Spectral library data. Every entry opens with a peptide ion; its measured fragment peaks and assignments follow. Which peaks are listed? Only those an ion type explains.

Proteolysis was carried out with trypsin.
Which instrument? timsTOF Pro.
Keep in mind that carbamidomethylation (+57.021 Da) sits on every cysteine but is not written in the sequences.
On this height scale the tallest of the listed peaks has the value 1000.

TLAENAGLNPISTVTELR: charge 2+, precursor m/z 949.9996
518.284; 236 y4
529.262; 279 b5
583.268; 238 b6-NH3
600.297; 537 b6
640.285; 247 b7-NH3
718.404; 578 y6
742.894; 261 y14++
752.385; 236 b8-H2O
753.374; 908 b8-NH3
770.400; 479 b8
805.434; 613 y7
866.419; 249 b9-H2O
884.458; 258 b9
1015.565; 1000 y9
1299.715; 202 y12
1611.810; 285 b16
Chance of being right: 99%

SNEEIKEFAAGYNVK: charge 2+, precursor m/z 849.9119
246.175; 380 y2
331.122; 315 b3
360.224; 687 y3
460.162; 556 b4
563.793; 357 y10++
580.298; 501 y5
651.339; 568 y6
722.372; 285 y7
840.903; 243 parent-H2O++
869.449; 630 y8
998.486; 1000 y9
1119.516; 338 b10
1126.572; 288 y10
1176.537; 595 b11
Chance of being right: 99%

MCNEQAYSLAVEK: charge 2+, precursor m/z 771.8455
292.071; 223 b2
375.218; 260 y3
406.122; 258 b3
446.259; 201 y4
535.161; 211 b4
617.292; 107 y11-H2O++
646.371; 411 y6
663.215; 188 b5
697.822; 121 y12-NH3++
706.320; 356 y12++
716.248; 102 b6-H2O
717.227; 121 b6-NH3
734.253; 269 b6
762.841; 123 parent-H2O++
763.335; 410 parent-NH3++
809.431; 1000 y7
880.282; 80 b7-NH3
880.465; 938 y8
966.325; 121 b8-H2O
991.501; 110 y9-NH3
1008.521; 616 y9
1079.418; 94 b9-H2O
1137.567; 179 y10
1138.569; 239 y10 M+1
1234.594; 101 y11-NH3
1251.608; 316 y11
1252.612; 403 y11 M+1
Chance of being right: 99%